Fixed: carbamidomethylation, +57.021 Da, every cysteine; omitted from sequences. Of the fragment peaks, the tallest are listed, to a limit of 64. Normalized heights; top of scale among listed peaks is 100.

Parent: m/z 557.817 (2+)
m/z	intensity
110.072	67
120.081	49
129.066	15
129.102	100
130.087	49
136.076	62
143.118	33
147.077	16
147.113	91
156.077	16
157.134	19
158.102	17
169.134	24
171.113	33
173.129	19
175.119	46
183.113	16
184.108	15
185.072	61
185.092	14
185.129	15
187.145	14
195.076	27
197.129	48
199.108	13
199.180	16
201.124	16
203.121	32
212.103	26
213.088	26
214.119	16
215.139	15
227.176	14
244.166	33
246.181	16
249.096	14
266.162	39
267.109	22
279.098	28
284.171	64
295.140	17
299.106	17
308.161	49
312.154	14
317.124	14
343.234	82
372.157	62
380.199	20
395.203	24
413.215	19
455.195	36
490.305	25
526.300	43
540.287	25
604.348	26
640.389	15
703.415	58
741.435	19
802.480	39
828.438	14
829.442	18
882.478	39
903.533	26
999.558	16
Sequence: NPTVVNFPVK
Estimated probability: 99%
Lower-ranked matches: none
Mods: none
Monoisotopic mass: 1113.6182 Da
Measured neutral mass: 1113.619 Da
Labelled peaks: 129.10 [y1-H2O], 147.11 [y1], 343.23 [y3], 703.42 [y6], 120.08 [imm(F)], 130.09 [y1-NH3], 802.48 [y7], 195.08 [b2-NH3], 604.35 [y5], 212.10 [b2], 903.53 [y8], 490.31 [y4], 295.14 [b3-H2O], 246.18 [y2], 184.11 [a2]

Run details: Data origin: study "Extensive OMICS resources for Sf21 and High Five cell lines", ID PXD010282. Organisms in this study: Spodoptera frugiperda and Trichoplusia ni. Experimental condition: strain: Sf21; material: cells; extract: tryptic peptides, high pH reversed-phase prefractionated; method: MaxQuant Andromeda peak list, HCD FTMS. Digestion enzyme: trypsin. Note that fragments of known charge are reported as if singly charged.